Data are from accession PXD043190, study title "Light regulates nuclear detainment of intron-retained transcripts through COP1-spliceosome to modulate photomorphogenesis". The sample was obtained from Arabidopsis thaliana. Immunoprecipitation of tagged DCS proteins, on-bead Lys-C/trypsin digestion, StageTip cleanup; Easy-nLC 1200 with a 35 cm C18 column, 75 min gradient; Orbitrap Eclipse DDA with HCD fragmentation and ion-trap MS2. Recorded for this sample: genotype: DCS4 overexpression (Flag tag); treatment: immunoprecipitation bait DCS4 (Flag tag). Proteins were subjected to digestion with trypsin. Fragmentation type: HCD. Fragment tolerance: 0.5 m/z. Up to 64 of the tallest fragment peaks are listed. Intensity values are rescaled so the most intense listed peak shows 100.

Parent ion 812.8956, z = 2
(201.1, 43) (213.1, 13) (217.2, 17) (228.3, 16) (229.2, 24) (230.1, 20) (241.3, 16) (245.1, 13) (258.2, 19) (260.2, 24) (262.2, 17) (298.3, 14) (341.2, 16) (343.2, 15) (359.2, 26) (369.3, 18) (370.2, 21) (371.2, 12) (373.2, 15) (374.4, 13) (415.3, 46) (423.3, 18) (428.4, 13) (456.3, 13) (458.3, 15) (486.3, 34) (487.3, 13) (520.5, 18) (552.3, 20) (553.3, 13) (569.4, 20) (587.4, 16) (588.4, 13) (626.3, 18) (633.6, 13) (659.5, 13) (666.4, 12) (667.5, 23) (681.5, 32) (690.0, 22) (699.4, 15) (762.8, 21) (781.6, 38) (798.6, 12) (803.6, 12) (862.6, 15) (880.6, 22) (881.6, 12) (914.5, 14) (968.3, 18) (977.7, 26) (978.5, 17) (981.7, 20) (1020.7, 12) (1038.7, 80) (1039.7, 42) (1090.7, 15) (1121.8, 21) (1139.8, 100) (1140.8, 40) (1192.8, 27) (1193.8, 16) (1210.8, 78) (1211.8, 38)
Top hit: DLWATGTVNDEYLK (99%)
Precursor mass error: -0.9 ppm
Bonds covered: 11 of 13
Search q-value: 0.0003
Measured neutral mass: 1623.777 Da
Residues whose order the peaks leave open: D1-L2, L13-K14
Fragment assignments: a(2) (201.1), b(2) (229.2), y(2) (260.2), b(3) (415.3), y(3) (423.3), a(4) (458.3), b(4) (486.3), b(4) isotope (487.3), y(4) (552.3), b(5)-H2O (569.4), b(5) (587.4), b(6)-H2O (626.3), y(5) (667.5), y(6) (781.6), y(7)-H2O (862.6), y(7) (880.6), y(7) isotope (881.6), y(8) (981.7), y(9) (1038.7), y(9) isotope (1039.7), y(10) (1139.8), y(10) isotope (1140.8), y(11)-H2O (1192.8), y(11)-H2O isotope (1193.8), y(11) (1210.8), y(11) isotope (1211.8)